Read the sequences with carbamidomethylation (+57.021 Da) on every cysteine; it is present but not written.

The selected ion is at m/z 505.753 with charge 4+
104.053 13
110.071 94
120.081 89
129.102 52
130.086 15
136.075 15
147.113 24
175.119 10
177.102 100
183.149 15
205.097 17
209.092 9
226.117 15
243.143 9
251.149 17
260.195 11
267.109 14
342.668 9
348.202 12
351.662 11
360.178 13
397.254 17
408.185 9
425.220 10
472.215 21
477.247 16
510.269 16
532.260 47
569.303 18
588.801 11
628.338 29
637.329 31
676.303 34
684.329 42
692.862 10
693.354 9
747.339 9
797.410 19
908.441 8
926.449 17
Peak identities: 147.113 = y1 +K; 260.195 = y2 +L; 397.254 = y3 +H; 569.303 = y5 +GD; 684.329 = y6 +N(deam); 342.668 = y6^2; 797.410 = y7 +I; 926.449 = y8 +E; 532.260 = y9^2 +H; 588.801 = y10^2 +L; 637.329 = y11^2 +P; 425.220 = y11^3; 908.441 = y16^2; 205.097 = b2 +GF; 676.303 = b6; 747.339 = b7 +A; 129.102 = y1-H2O; 130.086 = y1-NH3; 177.102 = a2; 243.143 = internal NK; 251.149 = internal LH; 267.109 = internal HE; 348.202 = internal PLH; 472.215 = internal NKND; 477.247 = internal PLHE; 110.071 = immonium H; 120.081 = immonium F
Possible peptides:
- GFNKNDAPLHEIN(deam)GDHLK: 0.99
Modifications: deamidation on N13
Molecular formula: C88H134N26O29
Precursor neutral mass: 2018.983 Da
Residues the ladder does not order: G1-F2, N3-D6, G14-D15

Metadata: The biological source of the sample is Homo sapiens. Recorded for this sample: material: ejaculated spermatozoa. Digested with trypsin. How were the ions fragmented? By HCD.